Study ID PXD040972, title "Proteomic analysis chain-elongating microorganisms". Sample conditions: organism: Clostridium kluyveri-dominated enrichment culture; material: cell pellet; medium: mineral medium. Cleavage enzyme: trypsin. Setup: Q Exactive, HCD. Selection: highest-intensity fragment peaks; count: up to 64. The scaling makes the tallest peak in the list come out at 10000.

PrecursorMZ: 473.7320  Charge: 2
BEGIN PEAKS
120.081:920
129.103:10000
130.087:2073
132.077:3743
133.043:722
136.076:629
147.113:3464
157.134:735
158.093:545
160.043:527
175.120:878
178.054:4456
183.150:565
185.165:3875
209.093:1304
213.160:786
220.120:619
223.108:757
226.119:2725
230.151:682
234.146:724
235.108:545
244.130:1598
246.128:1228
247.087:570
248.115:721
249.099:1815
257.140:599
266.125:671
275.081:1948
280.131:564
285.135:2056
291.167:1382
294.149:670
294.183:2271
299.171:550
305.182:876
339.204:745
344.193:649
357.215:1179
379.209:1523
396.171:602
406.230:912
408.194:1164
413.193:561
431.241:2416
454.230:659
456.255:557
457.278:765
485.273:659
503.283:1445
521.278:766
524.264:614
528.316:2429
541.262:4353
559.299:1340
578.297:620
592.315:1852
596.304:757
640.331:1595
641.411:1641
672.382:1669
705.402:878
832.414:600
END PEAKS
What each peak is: 147.113 y1 +K, 294.183 y2 +F, 431.241 y3 +H, 559.299 y4 +Q, 672.382 y5 +I, 832.414 y6 +C[Carbamidomethyl], 275.081 b2 +NC[Carbamidomethyl], 129.103 y1-H2O, 130.087 y1-NH3, 408.194 y6-NH3 2+, 247.087 a2, 379.209 internal IQH, 413.193 internal QHF, 120.081 imm(F), 133.043 imm(C(cam))
ID: NC[Carbamidomethyl]IQHFK (99%)
Calculated mass: 945.4491 Da; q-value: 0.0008; Precursor neutral mass: 945.449 Da; Order not fixed by the main ion series: none